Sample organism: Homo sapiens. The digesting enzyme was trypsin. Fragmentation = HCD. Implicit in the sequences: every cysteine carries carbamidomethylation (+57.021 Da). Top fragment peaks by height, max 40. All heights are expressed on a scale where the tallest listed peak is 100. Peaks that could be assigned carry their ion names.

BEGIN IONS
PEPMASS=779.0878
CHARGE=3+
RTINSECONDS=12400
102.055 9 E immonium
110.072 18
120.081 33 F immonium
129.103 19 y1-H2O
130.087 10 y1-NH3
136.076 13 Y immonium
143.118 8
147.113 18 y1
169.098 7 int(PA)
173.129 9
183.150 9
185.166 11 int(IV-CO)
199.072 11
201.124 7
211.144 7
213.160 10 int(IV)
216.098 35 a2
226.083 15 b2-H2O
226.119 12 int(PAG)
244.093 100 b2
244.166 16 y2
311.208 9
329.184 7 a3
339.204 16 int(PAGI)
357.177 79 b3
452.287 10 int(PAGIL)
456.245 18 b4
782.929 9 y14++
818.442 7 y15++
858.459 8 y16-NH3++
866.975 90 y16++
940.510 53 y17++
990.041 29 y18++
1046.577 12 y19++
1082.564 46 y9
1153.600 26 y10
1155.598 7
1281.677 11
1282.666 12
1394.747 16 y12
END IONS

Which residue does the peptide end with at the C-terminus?
It is lysine (K).

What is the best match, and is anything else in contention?
NEIVFPAGILQAPFYTRSSPK, probability 99%